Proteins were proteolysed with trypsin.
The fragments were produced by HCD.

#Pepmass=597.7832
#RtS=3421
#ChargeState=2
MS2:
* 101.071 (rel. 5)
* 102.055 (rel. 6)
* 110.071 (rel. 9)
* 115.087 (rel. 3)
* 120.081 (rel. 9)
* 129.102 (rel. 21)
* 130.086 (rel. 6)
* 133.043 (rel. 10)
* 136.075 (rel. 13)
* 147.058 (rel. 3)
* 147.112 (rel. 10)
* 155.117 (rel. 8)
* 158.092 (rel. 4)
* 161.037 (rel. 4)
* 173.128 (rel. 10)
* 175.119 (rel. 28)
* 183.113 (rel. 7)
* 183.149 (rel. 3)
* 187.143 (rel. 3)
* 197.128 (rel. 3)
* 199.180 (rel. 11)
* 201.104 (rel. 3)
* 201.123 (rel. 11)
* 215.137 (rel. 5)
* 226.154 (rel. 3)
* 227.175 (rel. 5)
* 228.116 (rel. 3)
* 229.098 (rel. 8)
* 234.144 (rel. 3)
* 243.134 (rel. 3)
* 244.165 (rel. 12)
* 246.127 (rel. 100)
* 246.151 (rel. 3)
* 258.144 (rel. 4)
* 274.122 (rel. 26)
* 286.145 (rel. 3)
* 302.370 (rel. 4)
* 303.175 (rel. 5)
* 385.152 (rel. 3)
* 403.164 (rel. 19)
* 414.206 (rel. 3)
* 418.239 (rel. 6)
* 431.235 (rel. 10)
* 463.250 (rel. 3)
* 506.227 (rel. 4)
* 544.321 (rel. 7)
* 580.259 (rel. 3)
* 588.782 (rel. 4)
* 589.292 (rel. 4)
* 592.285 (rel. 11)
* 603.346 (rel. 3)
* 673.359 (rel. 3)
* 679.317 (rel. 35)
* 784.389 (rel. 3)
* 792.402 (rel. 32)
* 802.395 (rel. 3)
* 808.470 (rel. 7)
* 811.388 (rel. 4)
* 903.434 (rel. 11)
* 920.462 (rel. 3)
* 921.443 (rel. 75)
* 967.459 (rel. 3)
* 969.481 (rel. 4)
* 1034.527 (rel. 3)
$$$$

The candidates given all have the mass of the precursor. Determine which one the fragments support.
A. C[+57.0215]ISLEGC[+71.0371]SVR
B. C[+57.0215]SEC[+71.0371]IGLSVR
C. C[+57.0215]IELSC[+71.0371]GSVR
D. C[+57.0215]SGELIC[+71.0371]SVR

Choose C, C[+57.0215]IELSC[+71.0371]GSVR. Count of matched b and y ions: 5 for A, 2 for B, 9 for C and 2 for D.

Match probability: 90%
Fragment matches:
  102.055 E immonium
  133.043 a1
  158.092 y1-NH3
  173.128 int(LS-CO)
  175.119 y1
  183.113 int(LS-H2O)
  201.123 int(LS)
  215.137 int(IE-CO)
  243.134 int(IE)
  246.127 a2
  274.122 b2
  385.152 b3-H2O
  403.164 b3
  418.239 y4
  588.782 parent-H2O 2+
  589.292 parent-H2O 2+ 13C
  592.285 y5
  679.317 y6
  792.402 y7
  903.434 y8-H2O
  921.443 y8
  1034.527 y9